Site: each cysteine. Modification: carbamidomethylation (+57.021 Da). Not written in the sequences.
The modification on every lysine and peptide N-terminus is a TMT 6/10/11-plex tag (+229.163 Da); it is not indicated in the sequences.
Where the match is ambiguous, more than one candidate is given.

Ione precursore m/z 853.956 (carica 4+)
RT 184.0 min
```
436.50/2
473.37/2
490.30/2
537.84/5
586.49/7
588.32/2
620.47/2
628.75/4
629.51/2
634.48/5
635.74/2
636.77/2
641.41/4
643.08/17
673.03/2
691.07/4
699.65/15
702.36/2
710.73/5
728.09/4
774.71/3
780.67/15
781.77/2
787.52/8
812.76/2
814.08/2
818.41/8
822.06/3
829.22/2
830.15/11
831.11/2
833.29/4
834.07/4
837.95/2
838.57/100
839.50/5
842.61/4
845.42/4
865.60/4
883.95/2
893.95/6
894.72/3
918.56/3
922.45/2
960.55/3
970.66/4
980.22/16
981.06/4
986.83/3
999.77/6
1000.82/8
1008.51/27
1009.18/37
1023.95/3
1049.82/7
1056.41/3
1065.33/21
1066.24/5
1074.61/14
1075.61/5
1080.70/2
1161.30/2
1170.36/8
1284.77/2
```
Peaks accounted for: y2 +NK at 490.30; y13++ at 830.15; y14++ +A at 865.60; y15++ +G at 893.95; y17++ +N(deam)G at 980.22; y18++ +G at 1008.51; y19++ +I at 1065.33; y21++ +PI at 1170.36; y21+++ at 780.67; b4 at 641.41; b7 +TM(ox)A at 960.55; b8 +N at 1074.61; b10 +PI at 1284.77; b10++ at 643.08; b11++ +I at 699.65; b8 iso1 at 1075.61
Best hit: GQILTM(ox)ANPIIGN(deam)GGAPDTTARDELGLNK, probability 95%
Mods: oxidation on M6 and deamidation on N13
Chemical formula: C140[13C]8H248N38[15N]2O49S
Share of listed intensity explained: 36%
From protein: Carbamoyl-phosphate synthase [ammonia], mitochondrial (Cps1, P07756)
Residues: 91-119
Species: Rattus norvegicus
Measured neutral mass: 3411.795 Da
Residues whose order the peaks leave open: G1-L4, T5-A7, P9-I10, N13-G14, P17-L27, N28-K29

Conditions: Material from Rattus norvegicus was analysed. The sample: strain: Han Wistar (RjHan:WI); time: 12 weeks on diet; diet: CDAA and CSAA animals mixed in one TMT plex. Enzymatic digestion was performed using trypsin. Mass spectrometer: Orbitrap Fusion Lumos. Fragmentation method: CID. MS2 resolution: low (0.5 m/z tolerance).